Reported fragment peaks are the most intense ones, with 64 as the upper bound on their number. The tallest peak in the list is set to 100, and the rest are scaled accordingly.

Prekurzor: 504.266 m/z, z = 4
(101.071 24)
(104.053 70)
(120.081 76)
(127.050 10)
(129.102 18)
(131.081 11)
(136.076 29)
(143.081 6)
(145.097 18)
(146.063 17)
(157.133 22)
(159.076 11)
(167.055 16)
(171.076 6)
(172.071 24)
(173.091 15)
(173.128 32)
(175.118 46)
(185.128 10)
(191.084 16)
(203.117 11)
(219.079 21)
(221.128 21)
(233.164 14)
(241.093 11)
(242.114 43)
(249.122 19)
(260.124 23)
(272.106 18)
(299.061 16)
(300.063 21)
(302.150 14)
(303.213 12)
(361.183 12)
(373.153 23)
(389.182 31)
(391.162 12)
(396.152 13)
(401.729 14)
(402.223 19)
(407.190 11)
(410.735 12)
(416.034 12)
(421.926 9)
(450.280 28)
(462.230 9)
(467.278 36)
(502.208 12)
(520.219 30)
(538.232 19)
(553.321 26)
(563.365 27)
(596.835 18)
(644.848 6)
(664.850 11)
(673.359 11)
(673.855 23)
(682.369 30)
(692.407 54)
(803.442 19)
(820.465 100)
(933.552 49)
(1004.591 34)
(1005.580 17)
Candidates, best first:
* MSATFIGNSTAIQELFKR (confidence 75%)
* M(+15.99)AATFIGNSTAIQELFKR (confidence 10%)
* anything else (confidence 15%)
Observed mass: 2013.035 Da
Peak assignments (first sequence):
ion	m/z
imm Q	101.071
imm M	104.053
imm F	120.081
SA-CO internal	131.081
AT-CO internal	145.097
AI-CO internal	157.133
SA internal	159.076
GN internal	172.071
AT internal	173.091
y1	175.118
AI internal	185.128
a2	191.084
b2	219.079
TF-CO internal	221.128
SAT-H2O internal	242.114
TF internal	249.122
SAT internal	260.124
b3-H2O	272.106
y2	303.213
b4-H2O	373.153
b4	391.162
y6-H2O²⁺	401.729
y6-NH3²⁺	402.223
SATF internal	407.190
y6²⁺	410.735
y3	450.280
y7²⁺	467.278
b5-H2O	520.219
b5	538.232
y9²⁺	553.321
y4	563.365
y10²⁺	596.835
y11-H2O²⁺	644.848
y12-H2O²⁺	673.359
y12-NH3²⁺	673.855
y12²⁺	682.369
y5	692.407
y6-NH3	803.442
y6	820.465
y7	933.552
y8	1004.591

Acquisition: Sampled organism(s): Homo sapiens. Conditions of this sample: material: ejaculated spermatozoa. Protease: trypsin. Dissociation method: HCD.